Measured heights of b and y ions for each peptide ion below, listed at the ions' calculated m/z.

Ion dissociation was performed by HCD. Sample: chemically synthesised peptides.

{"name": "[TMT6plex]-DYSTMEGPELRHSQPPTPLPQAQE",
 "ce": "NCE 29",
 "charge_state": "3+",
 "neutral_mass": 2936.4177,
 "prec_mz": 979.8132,
 "data": {"1860.875": [10, "b14"], "1296.142": [20, "b21^2"], "1239.540": [10, "b9"], "1183.586": [150, "b19^2"], "1127.044": [20, "b18^2"], "1078.518": [90, "b17^2"], "1077.557": [60, "y10"], "1027.994": [10, "b16^2"], "1013.445": [10, "b7"], "980.505": [1000, "y9"], "956.423": [40, "b6"], "930.941": [240, "b14^2"], "866.912": [40, "b13^2"], "827.381": [10, "b5"], "823.396": [10, "b12^2"], "782.404": [20, "y7"], "754.866": [30, "b11^2"], "696.340": [10, "b4"], "572.267": [160, "y5"], "508.260": [10, "b2"], "347.156": [20, "y3"], "345.197": [60, "b1"], "276.119": [10, "y2"]}}

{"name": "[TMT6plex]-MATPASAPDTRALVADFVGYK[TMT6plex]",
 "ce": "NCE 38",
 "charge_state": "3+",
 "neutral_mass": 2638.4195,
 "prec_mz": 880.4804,
 "data": {"1140.115": [60, "y20^2"], "1127.630": [30, "y8"], "1104.597": [40, "y19^2"], "1071.534": [240, "b9"], "1054.073": [200, "y18^2"], "1028.561": [100, "y7"], "1005.547": [30, "y17^2"], "957.524": [70, "y6"], "899.472": [200, "b16^2"], "890.993": [40, "y14^2"], "859.455": [180, "b7"], "842.497": [330, "y5"], "806.440": [30, "b14^2"], "788.417": [70, "b6"], "784.954": [1000, "y12^2"], "701.385": [70, "b5"], "695.429": [90, "y4"], "664.845": [40, "b11^2"], "596.361": [220, "y3"], "539.339": [80, "y2"], "533.295": [430, "b3"], "432.248": [280, "b2"], "376.276": [320, "y1"], "361.211": [230, "b1"]}}

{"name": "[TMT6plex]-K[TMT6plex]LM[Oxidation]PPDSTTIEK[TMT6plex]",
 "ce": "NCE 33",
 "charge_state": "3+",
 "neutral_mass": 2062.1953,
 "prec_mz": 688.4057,
 "data": {"1216.662": [250, "y9"], "1119.609": [120, "y8"], "1022.557": [70, "y7"], "907.530": [360, "y6"], "847.548": [230, "b3"], "844.471": [70, "b11^2"], "820.498": [120, "y5"], "779.949": [70, "b10^2"], "723.407": [140, "b9^2"], "719.450": [230, "y4"], "700.512": [100, "b2"], "672.883": [160, "b8^2"], "622.360": [100, "b7^2"], "618.402": [280, "y3"], "608.835": [1000, "y9^2"], "587.428": [70, "b1"], "578.844": [620, "b6^2"], "560.308": [30, "y8^2"], "505.318": [380, "y2"], "472.804": [90, "b4^2"], "424.277": [800, "b3^2"], "376.276": [240, "y1"], "360.229": [10, "y4^2"], "350.760": [170, "b2^2"], "294.218": [60, "b1^2"]}}

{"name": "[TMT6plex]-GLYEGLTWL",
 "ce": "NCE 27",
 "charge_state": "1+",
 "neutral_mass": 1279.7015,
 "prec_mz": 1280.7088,
 "data": {"1149.614": [450, "b8"], "963.535": [1000, "b7"], "881.440": [30, "y7"], "862.487": [950, "b6"], "749.403": [370, "b5"], "718.377": [10, "y6"], "692.382": [640, "b4"], "563.339": [320, "b3"], "419.229": [10, "y3"], "400.276": [230, "b2"], "318.181": [20, "y2"], "287.192": [50, "b1"]}}